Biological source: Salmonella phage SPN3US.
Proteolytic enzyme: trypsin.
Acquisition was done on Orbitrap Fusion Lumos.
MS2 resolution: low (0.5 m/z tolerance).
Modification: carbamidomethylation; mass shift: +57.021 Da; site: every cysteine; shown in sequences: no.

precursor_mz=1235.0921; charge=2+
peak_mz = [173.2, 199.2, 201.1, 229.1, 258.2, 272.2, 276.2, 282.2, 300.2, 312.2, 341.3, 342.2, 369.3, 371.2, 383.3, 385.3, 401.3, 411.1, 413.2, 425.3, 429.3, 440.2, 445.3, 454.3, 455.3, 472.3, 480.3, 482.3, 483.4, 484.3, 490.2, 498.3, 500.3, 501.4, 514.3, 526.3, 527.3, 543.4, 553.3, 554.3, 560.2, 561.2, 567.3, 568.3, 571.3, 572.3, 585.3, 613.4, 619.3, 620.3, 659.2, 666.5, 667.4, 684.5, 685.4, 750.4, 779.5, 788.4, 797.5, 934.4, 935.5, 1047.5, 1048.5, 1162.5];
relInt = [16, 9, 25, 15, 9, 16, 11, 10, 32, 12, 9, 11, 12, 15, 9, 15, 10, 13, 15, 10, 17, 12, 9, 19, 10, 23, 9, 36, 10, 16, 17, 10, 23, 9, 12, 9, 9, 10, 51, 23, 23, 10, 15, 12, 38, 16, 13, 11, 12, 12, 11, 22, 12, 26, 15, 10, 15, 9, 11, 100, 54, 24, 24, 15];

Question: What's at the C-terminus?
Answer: K, lysine.

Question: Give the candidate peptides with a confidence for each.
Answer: SIVEAALLDTMYDLPSMEDVEK, 99%

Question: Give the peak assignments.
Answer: {"934.4": "y8", "935.5": "y8 M+1", "553.3": "b6-H2O", "571.3": "b6", "482.3": "b5-H2O", "300.2": "b3", "684.5": "b7", "201.1": "b2", "1047.5": "y9", "500.3": "b5", "472.3": "a5 or y4-H2O", "554.3": "b6-H2O M+1", "666.5": "b7-H2O", "429.3": "b4", "490.2": "y4", "272.2": "a3", "173.2": "a2", "572.3": "b6 M+1", "685.4": "b7 M+1", "779.5": "b8-H2O", "1162.5": "y10", "411.1": "b4-H2O", "619.3": "y5", "667.4": "b7-H2O M+1", "276.2": "y2", "797.5": "b8", "282.2": "b3-H2O", "543.4": "a6", "750.4": "y6", "483.4": "b5-H2O M+1", "401.3": "a4", "501.4": "b5 M+1"}

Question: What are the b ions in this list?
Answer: b2, b3, b4, b5, b6, b7 and b8.

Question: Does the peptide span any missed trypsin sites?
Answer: Missed cleavages: none.